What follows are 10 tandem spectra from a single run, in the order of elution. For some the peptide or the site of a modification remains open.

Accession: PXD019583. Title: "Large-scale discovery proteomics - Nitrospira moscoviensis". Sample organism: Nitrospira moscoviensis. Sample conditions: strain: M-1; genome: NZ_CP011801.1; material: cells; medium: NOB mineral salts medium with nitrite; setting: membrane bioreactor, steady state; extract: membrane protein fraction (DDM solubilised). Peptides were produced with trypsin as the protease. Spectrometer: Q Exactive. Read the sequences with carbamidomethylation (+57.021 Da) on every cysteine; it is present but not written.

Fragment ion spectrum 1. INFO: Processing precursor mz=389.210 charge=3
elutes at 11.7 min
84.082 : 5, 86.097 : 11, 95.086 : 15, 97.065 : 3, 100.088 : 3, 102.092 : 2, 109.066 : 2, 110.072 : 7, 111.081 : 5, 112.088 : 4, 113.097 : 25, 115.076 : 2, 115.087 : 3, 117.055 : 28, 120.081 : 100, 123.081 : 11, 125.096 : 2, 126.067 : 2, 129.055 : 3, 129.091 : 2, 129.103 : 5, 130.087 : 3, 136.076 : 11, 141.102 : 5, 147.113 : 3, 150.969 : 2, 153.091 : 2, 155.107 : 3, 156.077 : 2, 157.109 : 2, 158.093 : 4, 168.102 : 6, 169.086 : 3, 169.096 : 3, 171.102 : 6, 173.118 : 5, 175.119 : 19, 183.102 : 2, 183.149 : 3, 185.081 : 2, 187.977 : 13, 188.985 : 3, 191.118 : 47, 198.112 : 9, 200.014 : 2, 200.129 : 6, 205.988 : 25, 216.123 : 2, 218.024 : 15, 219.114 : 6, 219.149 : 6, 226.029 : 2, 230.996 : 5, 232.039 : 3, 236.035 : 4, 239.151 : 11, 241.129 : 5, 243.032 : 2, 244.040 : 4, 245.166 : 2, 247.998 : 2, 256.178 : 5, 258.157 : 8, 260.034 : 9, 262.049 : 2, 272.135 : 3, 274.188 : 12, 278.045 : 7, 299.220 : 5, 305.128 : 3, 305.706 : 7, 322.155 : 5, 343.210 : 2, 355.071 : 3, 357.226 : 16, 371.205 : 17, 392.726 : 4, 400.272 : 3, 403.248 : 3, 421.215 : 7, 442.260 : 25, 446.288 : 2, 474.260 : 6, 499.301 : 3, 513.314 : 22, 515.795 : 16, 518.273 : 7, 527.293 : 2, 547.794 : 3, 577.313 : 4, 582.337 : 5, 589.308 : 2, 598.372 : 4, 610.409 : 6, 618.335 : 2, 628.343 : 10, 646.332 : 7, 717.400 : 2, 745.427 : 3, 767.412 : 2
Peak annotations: 112.088 -> imm(R-NH3) | 120.081 -> imm(F) | 157.109 -> y1-H2O | 158.093 -> y1-NH3 | 175.119 -> y1 | 191.118 -> a2 | 219.114 -> b2 | 258.157 -> y2-CH4SO | 305.128 -> y2-NH3 | 322.155 -> y2 | 357.226 -> y3-CH4SO | 371.205 -> int. VRN[Deamidated] | 403.248 -> int. FVR | 442.260 -> y8-CH4SO^2 | 474.260 -> y8^2 | 513.314 -> y5-CH4SO | 515.795 -> y9-CH4SO^2 | 518.273 -> int. FVRN[Deamidated] | 547.794 -> y9^2 | 577.313 -> y5 | 589.308 -> b5 | 618.335 -> a6 | 628.343 -> y6-CH4SO | 646.332 -> b6
Interpretation: AFVRN[Deamidated]GVVM[Oxidation]R (85%)
Observed mass: 1164.608 Da | Order taken from the database: V3-N5

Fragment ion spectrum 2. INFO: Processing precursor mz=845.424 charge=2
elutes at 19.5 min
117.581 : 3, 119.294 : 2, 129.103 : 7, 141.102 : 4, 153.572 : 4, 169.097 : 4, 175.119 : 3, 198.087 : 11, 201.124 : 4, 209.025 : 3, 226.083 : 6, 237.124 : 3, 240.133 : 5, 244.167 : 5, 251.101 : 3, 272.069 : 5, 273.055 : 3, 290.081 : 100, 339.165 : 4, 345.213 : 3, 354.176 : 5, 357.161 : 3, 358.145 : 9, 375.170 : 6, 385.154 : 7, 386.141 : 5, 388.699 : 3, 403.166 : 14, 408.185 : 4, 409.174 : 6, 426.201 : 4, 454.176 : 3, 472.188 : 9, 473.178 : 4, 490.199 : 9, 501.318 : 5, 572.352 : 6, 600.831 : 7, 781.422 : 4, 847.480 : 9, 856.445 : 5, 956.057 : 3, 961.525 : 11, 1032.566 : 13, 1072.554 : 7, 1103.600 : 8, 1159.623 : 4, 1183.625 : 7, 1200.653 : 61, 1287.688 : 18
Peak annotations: 129.103 -> y1-H2O | 141.102 -> int. PA-CO | 169.097 -> int. PA | 201.124 -> int. LS | 226.083 -> b2-CH4SO | 240.133 -> int. PAA | 272.069 -> b2-H2O | 273.055 -> b2-NH3 | 290.081 -> b2 | 339.165 -> b3-CH4SO | 345.213 -> y3 | 354.176 -> int. PAAN | 375.170 -> a3 | 385.154 -> b3-H2O | 386.141 -> b3-NH3 | 403.166 -> b3 | 426.201 -> b4-CH4SO | 472.188 -> b4-H2O | 473.178 -> b4-NH3 | 490.199 -> b4 | 501.318 -> y4 | 572.352 -> y5 | 600.831 -> y11^2 | 847.480 -> y7 | 961.525 -> y8 | 1032.566 -> y9 | 1103.600 -> y10 | 1183.625 -> y11-NH3 | 1200.653 -> y11 | 1287.688 -> y12
Interpretation: [Formyl]-NM[Oxidation]LSPAANFQARPTK (80%)
Observed mass: 1688.833 Da

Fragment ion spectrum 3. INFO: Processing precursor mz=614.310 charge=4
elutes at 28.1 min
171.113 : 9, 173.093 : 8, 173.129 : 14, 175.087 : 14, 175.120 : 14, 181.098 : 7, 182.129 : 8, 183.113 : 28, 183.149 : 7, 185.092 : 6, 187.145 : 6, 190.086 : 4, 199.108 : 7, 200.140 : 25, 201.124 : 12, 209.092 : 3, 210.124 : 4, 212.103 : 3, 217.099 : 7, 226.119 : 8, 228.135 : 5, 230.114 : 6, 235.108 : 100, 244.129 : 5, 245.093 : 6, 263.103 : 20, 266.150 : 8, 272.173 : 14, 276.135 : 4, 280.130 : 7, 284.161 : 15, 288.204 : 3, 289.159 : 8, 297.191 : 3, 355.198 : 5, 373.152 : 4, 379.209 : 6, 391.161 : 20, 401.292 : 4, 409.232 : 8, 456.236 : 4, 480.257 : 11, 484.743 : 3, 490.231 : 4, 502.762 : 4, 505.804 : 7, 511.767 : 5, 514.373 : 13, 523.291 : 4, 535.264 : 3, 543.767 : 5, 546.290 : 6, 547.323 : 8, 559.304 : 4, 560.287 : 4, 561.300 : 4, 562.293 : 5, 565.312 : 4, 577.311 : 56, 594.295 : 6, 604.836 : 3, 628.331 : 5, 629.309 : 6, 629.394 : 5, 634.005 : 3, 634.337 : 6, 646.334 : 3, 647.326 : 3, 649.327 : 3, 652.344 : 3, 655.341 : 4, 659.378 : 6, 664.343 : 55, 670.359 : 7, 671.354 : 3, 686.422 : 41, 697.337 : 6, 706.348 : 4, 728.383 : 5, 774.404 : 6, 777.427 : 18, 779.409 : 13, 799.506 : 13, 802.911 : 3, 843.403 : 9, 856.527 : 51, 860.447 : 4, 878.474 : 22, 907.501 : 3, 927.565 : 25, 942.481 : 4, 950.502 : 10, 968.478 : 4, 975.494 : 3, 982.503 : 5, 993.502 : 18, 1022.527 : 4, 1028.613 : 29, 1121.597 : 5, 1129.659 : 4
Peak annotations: 175.120 -> y1 | 235.108 -> a2 | 245.093 -> b2-H2O | 263.103 -> b2 | 289.159 -> y5^2 | 373.152 -> b3-H2O | 379.209 -> y3 | 391.161 -> b3 | 480.257 -> y4 | 490.231 -> b4 | 559.304 -> y5-H2O | 560.287 -> y5-NH3 | 561.300 -> y10^2 | 577.311 -> y5 | 629.309 -> int. PM[Oxidation]RVE | 646.334 -> y6-H2O | 655.341 -> y17^3 | 664.343 -> y6 | 728.383 -> int. PM[Oxidation]RVEV | 777.427 -> y7 | 878.474 -> y8 | 950.502 -> y17-CH4SO^2 | 975.494 -> y9-H2O | 982.503 -> y17^2 | 993.502 -> y9 | 1121.597 -> y10
Interpretation: DFQVPM[Oxidation]RVEVDKDTLSPTFGR at M+1 (99%)
Observed mass: 2453.211 Da (M+1 peak) | Order taken from the database: D1-F2, P5-D11, F19-G20

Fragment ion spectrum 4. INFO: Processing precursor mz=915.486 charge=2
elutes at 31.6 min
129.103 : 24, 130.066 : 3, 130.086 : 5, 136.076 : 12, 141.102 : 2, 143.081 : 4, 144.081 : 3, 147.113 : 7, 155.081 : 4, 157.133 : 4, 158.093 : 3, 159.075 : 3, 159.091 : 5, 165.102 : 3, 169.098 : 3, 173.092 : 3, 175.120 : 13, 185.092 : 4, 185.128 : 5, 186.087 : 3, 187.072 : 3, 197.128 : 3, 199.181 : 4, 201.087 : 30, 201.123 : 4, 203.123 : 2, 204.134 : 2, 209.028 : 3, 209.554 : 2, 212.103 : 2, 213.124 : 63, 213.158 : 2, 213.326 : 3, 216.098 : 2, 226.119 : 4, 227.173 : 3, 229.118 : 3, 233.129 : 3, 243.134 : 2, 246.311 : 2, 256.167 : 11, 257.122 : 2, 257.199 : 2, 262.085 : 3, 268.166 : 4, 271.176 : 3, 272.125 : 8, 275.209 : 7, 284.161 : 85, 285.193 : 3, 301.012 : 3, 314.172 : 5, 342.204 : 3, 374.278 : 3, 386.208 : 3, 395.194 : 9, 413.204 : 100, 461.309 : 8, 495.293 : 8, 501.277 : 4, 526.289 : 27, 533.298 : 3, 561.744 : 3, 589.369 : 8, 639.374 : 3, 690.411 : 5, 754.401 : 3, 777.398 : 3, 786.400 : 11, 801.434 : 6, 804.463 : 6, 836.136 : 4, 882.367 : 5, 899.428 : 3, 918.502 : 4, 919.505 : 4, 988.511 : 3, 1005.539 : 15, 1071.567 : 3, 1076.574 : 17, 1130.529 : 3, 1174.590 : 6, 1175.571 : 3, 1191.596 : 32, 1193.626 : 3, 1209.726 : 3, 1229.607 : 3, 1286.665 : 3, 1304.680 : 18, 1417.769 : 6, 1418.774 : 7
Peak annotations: 129.103 -> y1-H2O | 130.086 -> y1-NH3 | 143.081 -> int. AA | 147.113 -> y1 | 159.075 -> int. AS | 173.092 -> int. AE-CO | 185.128 -> a2 | 187.072 -> int. DA | 201.087 -> int. AE | 201.123 -> int. LD-CO | 213.124 -> b2 | 216.098 -> int. NT | 229.118 -> int. LD | 243.134 -> int. EL | 256.167 -> a3 | 257.199 -> y2-H2O | 272.125 -> int. AAE | 275.209 -> y2 | 284.161 -> b3 | 314.172 -> int. AEL | 342.204 -> int. LLD | 374.278 -> y3 | 395.194 -> b4-H2O | 413.204 -> b4 | 461.309 -> y4 | 526.289 -> b5 | 589.369 -> y6 | 639.374 -> b6 | 690.411 -> y7 | 754.401 -> b7 | 804.463 -> y8 | 918.502 -> y9 | 919.505 -> y9 M+1 | 988.511 -> y10-NH3 | 1005.539 -> y10 | 1076.574 -> y11 | 1191.596 -> y12 | 1286.665 -> y13-H2O | 1304.680 -> y13 | 1417.769 -> y14 | 1418.774 -> y14 M+1
Interpretation: [Formyl]-LAAELLDASNNTGASVKK (90%)
Observed mass: 1828.957 Da | Order taken from the database: L1-A2, G13-A14

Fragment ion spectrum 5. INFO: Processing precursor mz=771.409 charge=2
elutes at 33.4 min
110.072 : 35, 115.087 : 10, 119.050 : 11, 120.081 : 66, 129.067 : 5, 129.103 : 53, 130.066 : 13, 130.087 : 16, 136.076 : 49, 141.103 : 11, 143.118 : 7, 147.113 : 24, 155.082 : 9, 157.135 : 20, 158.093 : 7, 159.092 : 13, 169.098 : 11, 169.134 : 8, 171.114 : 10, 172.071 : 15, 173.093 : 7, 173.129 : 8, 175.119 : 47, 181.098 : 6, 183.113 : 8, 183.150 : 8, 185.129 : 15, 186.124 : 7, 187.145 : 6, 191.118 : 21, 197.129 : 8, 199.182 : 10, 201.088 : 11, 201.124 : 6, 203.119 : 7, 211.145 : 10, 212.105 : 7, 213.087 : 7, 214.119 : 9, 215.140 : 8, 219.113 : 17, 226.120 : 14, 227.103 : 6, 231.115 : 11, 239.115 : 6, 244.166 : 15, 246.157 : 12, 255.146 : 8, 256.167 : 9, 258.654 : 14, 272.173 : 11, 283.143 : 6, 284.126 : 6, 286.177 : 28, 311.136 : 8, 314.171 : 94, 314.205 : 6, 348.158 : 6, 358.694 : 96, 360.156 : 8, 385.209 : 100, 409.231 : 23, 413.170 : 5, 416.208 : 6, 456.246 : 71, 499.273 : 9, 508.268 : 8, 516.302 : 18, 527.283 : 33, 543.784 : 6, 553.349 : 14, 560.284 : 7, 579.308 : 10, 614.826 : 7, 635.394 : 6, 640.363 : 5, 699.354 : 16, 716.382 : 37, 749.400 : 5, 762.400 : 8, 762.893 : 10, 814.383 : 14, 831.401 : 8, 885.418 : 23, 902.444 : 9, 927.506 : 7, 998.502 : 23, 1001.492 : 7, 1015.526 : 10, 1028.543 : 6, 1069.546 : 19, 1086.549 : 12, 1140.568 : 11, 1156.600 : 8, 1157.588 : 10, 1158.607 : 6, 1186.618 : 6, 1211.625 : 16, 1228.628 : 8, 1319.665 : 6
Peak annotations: 157.135 -> int. AI-CO | 158.093 -> y1-NH3 | 173.093 -> a2 | 175.119 -> y1 | 185.129 -> int. AI | 201.088 -> b2 | 214.119 -> int. AAA | 246.157 -> y2 | 256.167 -> int. AIA | 286.177 -> a3 | 314.171 -> b3 | 385.209 -> b4 | 416.208 -> y7^2 | 456.246 -> b5 | 499.273 -> y4-NH3 | 508.268 -> y9^2 | 516.302 -> y4 | 527.283 -> b6 | 543.784 -> y10^2 | 579.308 -> y11^2 | 614.826 -> y12^2 | 640.363 -> b7 | 699.354 -> y6-NH3 | 716.382 -> y6 | 762.400 -> p-H2O^2 | 762.893 -> p-NH3^2 | 814.383 -> y7-NH3 | 831.401 -> y7 | 885.418 -> y8-NH3 | 902.444 -> y8 | 998.502 -> y9-NH3 | 1015.526 -> y9 | 1069.546 -> y10-NH3 | 1086.549 -> y10 | 1140.568 -> b12 | 1157.588 -> y11 | 1211.625 -> y12-NH3 | 1228.628 -> y12
Interpretation: [Formyl]-TAIAAALADAENRAR (85%)
Observed mass: 1540.803 Da | Order taken from the database: T1-A2, A10-E11

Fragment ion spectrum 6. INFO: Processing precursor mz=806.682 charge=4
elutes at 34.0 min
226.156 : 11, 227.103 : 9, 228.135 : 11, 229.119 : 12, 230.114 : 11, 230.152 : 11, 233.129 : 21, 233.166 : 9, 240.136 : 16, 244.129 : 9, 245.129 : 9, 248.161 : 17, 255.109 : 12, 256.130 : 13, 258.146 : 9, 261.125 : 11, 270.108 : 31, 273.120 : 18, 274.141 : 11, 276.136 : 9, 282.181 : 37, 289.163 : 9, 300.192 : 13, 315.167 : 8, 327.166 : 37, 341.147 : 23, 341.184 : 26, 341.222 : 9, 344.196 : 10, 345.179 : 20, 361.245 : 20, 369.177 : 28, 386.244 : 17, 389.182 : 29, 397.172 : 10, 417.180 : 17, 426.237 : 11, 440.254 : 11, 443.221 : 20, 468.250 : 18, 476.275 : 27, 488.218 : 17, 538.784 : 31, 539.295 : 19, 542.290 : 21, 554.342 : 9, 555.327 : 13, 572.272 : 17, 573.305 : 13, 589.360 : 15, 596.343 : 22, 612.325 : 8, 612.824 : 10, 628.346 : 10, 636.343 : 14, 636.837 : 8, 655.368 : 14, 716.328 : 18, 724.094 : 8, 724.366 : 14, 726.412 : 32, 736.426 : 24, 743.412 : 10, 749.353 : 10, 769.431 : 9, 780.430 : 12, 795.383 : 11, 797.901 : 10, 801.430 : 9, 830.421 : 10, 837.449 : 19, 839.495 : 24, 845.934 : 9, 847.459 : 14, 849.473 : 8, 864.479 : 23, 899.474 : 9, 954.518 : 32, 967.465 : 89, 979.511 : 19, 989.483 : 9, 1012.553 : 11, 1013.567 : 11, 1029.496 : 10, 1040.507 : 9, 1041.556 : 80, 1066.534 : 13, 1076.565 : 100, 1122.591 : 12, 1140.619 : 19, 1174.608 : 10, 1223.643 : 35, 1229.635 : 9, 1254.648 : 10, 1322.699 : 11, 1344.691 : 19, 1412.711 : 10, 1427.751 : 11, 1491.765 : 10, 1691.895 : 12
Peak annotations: 228.135 -> int. AVG | 230.152 -> y2-H2O | 240.136 -> int. VSA-H2O | 244.129 -> int. VGS | 248.161 -> y2 | 256.130 -> int. SVS-H2O | 258.146 -> int. VSA | 270.108 -> int. PGD | 274.141 -> int. SVS | 282.181 -> b3-H2O | 300.192 -> b3 | 315.167 -> int. SAVG | 327.166 -> int. KES-H2O | 341.147 -> int. PDQ | 344.196 -> int. VFP | 345.179 -> int. KES | 361.245 -> y3 | 369.177 -> int. PGDV | 468.250 -> int. PGDVV | 476.275 -> y4 | 488.218 -> int. FPDQ | 538.784 -> y9^2 | 589.360 -> y5 | 612.325 -> y10^2 | 612.824 -> y10^2 M+1 | 716.328 -> int. PDQFID | 736.426 -> y6 | 837.449 -> y22^3 | 845.934 -> y15^2 | 847.459 -> y7-NH3 | 864.479 -> y7 | 979.511 -> y8 | 1076.565 -> y9 | 1122.591 -> b22^2 | 1223.643 -> y10 | 1322.699 -> y11 | 1412.711 -> y26^2
Interpretation: VISVSAVGSM[Oxidation]KESIKPGDVVFPDQFIDLTK at M+1 (90%)
Observed mass: 3222.699 Da (M+1 peak) | Order taken from the database: V1-S3, S5-G8, S9-K15, P16-V19, T29-K30

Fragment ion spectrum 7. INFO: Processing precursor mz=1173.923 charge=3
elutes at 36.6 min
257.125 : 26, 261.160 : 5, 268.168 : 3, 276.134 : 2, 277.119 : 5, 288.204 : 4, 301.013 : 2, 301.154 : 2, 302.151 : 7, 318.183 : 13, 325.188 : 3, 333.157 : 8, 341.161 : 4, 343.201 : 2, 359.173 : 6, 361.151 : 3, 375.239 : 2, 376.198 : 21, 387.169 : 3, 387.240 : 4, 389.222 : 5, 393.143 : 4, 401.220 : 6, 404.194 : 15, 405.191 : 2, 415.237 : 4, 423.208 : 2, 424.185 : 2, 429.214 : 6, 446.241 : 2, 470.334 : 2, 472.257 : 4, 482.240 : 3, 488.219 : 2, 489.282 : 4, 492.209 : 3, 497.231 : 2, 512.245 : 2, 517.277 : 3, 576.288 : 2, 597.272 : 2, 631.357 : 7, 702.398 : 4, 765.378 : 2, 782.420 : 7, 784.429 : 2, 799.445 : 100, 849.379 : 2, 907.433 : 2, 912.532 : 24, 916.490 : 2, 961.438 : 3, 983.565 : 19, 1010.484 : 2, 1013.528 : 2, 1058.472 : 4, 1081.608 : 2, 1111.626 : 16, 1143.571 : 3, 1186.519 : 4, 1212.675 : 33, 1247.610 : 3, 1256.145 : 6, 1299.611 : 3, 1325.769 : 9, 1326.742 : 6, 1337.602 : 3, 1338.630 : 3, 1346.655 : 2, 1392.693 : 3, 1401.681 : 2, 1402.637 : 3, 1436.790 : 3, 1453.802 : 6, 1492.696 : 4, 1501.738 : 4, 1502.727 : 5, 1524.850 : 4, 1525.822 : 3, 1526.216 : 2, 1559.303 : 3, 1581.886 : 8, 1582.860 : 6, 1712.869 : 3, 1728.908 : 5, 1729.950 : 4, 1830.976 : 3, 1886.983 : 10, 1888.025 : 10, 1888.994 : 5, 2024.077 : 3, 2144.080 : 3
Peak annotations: 257.125 -> b3 | 261.160 -> int. FI | 276.134 -> int. FGA | 277.119 -> int. FE | 288.204 -> y2 | 301.154 -> int. TQA | 318.183 -> int. GFI | 325.188 -> int. QIT-H2O | 333.157 -> int. QGF | 343.201 -> int. QIT | 376.198 -> a4 | 387.169 -> b4-NH3 | 404.194 -> b4 | 446.241 -> int. QGFI | 488.219 -> int. PEFN | 489.282 -> a5 | 492.209 -> int. FENT | 512.245 -> int. PANTQ | 517.277 -> b5 | 631.357 -> y5 | 702.398 -> y6 | 782.420 -> y7-NH3 | 799.445 -> y7 | 907.433 -> b8 | 912.532 -> y8 | 983.565 -> y9 | 1111.626 -> y10 | 1212.675 -> y11 | 1256.145 -> y23^2 | 1325.769 -> y12 | 1436.790 -> y13-NH3 | 1453.802 -> y13 | 1501.738 -> b28^2 | 1524.850 -> y14 | 1581.886 -> y15 | 2024.077 -> y19
Interpretation: AQGFIFENTPEFNHGTFGAQITQALPANTQLR at M+1 (98%)
Observed mass: 3518.747 Da (M+1 peak) | Order taken from the database: A1-G3, F6-N8, P10-N13, H14-F17, T29-Q30, L31-R32

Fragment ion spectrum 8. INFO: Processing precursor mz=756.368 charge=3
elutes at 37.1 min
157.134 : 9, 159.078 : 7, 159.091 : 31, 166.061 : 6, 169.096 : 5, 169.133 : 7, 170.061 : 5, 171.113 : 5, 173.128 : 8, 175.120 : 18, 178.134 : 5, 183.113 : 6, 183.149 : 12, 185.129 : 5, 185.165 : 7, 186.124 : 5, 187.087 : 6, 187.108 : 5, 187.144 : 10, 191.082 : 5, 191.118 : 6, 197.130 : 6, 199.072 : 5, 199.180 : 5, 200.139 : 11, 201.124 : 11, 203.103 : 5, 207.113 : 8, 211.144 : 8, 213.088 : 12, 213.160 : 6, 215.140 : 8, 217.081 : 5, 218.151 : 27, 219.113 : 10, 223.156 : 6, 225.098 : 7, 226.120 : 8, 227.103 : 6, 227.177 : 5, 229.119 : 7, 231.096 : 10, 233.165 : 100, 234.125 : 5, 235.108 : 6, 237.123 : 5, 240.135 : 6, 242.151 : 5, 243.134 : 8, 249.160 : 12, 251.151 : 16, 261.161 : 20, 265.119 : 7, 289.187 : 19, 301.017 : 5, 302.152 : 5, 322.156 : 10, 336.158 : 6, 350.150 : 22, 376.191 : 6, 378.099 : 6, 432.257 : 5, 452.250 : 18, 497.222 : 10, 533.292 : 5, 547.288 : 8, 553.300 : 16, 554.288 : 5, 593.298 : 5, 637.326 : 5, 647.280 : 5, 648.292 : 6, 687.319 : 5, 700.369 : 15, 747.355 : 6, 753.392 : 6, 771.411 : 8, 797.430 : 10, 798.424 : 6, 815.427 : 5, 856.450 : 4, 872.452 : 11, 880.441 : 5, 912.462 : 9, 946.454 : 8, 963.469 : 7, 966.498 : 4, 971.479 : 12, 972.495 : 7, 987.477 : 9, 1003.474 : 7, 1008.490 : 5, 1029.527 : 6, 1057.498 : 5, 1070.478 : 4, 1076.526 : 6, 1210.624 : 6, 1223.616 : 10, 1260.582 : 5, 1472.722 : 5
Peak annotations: 159.091 -> imm(W) | 200.139 -> y2-H2O | 201.124 -> y2-NH3 | 218.151 -> y2 | 233.165 -> a2 | 261.161 -> b2 | 289.187 -> y3 | 336.158 -> int. TYA | 376.191 -> b3 | 378.099 -> int. DDM[Oxidation] | 452.250 -> y4 | 553.300 -> y5 | 700.369 -> y6 | 753.392 -> y7-H2O | 771.411 -> y7 | 872.452 -> y8 | 971.479 -> y17-CH4SO^2 | 987.477 -> y9 | 1003.474 -> y17^2 | 1076.526 -> b9-NH3 | 1260.582 -> y11
Interpretation: FLDDM[Oxidation]LRVSWDTAFTYAAK at M+1 (98%)
Observed mass: 2266.082 Da (M+1 peak) | Order taken from the database: F1-L2, D4-V8, S9-W10, A18-K19

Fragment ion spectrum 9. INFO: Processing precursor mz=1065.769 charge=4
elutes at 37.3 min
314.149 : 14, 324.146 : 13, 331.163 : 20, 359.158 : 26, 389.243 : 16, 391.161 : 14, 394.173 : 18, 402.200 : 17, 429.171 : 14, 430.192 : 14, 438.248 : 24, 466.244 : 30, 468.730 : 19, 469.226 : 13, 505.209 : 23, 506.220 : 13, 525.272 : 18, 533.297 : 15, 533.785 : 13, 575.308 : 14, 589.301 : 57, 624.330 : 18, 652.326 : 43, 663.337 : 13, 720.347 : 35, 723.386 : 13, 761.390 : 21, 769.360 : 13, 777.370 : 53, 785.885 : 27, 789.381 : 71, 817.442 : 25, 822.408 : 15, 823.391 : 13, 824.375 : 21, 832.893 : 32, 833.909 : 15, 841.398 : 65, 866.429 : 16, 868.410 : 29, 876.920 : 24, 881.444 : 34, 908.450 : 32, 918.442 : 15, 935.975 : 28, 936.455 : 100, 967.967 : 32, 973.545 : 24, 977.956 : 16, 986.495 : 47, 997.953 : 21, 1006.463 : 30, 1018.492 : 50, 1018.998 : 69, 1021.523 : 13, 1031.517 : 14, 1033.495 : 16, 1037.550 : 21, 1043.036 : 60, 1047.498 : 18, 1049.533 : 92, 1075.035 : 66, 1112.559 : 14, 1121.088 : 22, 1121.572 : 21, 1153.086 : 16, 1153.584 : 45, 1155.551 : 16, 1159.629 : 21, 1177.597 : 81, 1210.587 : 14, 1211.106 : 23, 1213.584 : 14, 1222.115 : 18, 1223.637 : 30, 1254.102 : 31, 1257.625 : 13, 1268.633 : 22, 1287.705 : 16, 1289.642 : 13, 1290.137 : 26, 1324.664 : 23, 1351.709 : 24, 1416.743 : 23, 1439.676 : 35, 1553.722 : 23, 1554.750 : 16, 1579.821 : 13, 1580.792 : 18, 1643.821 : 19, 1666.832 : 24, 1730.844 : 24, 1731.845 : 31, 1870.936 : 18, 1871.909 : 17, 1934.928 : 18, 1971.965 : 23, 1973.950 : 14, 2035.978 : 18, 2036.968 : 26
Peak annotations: 314.149 -> int. NQA | 324.146 -> int. HW | 359.158 -> int. SDGV | 389.243 -> y3 | 391.161 -> int. QFD | 429.171 -> int. DNQA | 438.248 -> a4 | 466.244 -> b4 | 468.730 -> b7^2 | 505.209 -> int. QFDN | 525.272 -> b8^2 | 589.301 -> b9^2 | 624.330 -> a5 | 652.326 -> b5 | 720.347 -> b11^2 | 761.390 -> a6 | 777.370 -> b12^2 | 789.381 -> b6 | 822.408 -> y13^2 | 832.893 -> b13-NH3^2 | 841.398 -> b13^2 | 868.410 -> b14-NH3^2 | 876.920 -> b14^2 | 881.444 -> y7 | 908.450 -> a7 | 918.442 -> b7-H2O | 935.975 -> y16-CH4SO^2 | 936.455 -> b7 | 967.967 -> y16^2 | 973.545 -> y8-CH4SO | 977.956 -> b16^2 | 986.495 -> y17-CH4SO^2 | 997.953 -> b17-NH3^2 | 1006.463 -> b17^2 | 1018.492 -> y17^2 | 1018.998 -> y17^2 M+1 | 1031.517 -> b8-H2O | 1037.550 -> y8 | 1043.036 -> y18-CH4SO^2 | 1049.533 -> b8 | 1075.035 -> y18^2 | 1121.088 -> y20-CH4SO^2 | 1153.086 -> y20^2 | 1153.584 -> y20^2 M+1 | 1177.597 -> b9 | 1210.587 -> y21^2 | 1222.115 -> y22-CH4SO^2 | 1223.637 -> y10 | 1254.102 -> y22^2 | 1257.625 -> y23-CH4SO^2 | 1287.705 -> y11-CH4SO | 1289.642 -> y23^2 | 1290.137 -> y23^2 M+1 | 1324.664 -> b10 | 1351.709 -> y11 | 1439.676 -> b11 | 1553.722 -> b12 | 1579.821 -> y13-CH4SO | 1643.821 -> y13 | 1730.844 -> y14 | 1731.845 -> y14 M+1 | 1870.936 -> y16-CH4SO | 1934.928 -> y16 | 2035.978 -> y17 | 2036.968 -> y17 M+1
Interpretation: INTHWHFLQFDNQASDGVITGFSYEQSVRPFTM[Oxidation]LEK at M+1 (99%)
Observed mass: 4259.047 Da (M+1 peak) | Order taken from the database: I1-H4, G21-F22, Y24-E25, S27-V28, P30-M33, L34-K36

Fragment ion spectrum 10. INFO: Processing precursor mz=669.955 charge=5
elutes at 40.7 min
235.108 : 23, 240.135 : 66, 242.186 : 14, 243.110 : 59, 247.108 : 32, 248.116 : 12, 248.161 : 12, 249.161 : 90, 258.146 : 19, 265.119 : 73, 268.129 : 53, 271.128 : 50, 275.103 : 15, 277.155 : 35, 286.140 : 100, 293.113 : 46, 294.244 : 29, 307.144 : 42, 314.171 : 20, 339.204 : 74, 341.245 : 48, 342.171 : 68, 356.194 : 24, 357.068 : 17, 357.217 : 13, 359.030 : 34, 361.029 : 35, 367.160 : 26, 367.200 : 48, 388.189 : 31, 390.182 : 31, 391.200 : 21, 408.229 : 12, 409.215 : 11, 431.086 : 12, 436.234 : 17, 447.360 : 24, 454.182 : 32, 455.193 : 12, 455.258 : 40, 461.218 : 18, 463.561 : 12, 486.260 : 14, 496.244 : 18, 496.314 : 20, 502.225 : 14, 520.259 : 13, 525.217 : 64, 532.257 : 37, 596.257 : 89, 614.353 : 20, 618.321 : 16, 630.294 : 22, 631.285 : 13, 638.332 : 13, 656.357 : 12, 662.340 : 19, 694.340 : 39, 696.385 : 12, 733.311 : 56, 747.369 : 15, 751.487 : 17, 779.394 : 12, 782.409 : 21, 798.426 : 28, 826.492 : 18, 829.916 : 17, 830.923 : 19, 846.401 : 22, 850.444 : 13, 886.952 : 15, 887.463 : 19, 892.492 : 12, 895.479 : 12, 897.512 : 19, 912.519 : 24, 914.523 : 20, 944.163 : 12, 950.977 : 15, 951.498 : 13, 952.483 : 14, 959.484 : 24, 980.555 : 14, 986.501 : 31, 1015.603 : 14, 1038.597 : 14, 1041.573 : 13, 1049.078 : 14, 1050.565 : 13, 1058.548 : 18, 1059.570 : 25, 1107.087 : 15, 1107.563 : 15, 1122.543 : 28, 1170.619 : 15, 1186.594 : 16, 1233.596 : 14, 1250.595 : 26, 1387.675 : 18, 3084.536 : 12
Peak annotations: 258.146 -> a3 | 268.129 -> b3-H2O | 286.140 -> b3 | 307.144 -> y2 | 314.171 -> int. AEL | 356.194 -> int. LNQ | 367.160 -> y6^2 | 367.200 -> b4-H2O | 390.182 -> y3-CH4SO | 391.200 -> int. YLN | 436.234 -> int. AVHQ | 454.182 -> y3 | 461.218 -> y4-CH4SO | 496.244 -> y12^3 | 525.217 -> y4 | 532.257 -> y5-CH4SO | 596.257 -> y5 | 662.340 -> y11-CH4SO^2 | 694.340 -> y11^2 | 733.311 -> y6 | 779.394 -> y13^2 | 829.916 -> y14^2 | 846.401 -> y7 | 895.479 -> y8-CH4SO | 944.163 -> y24^3 | 950.977 -> y16^2 | 959.484 -> y8 | 986.501 -> y17^2 | 1058.548 -> y9-CH4SO | 1107.087 -> y19^2 | 1122.543 -> y9 | 1233.596 -> y10-NH3 | 1250.595 -> y10 | 1387.675 -> y11
Interpretation: EGVVEYLNQVLKAELTAVHQYLLHAAM[Oxidation]CK at M+2 (95%)
Observed mass: 3344.739 Da (M+2 peak) | Order taken from the database: E1-V3, V4-E5, Y6-V10, L11-K12, E14-L15, C28-K29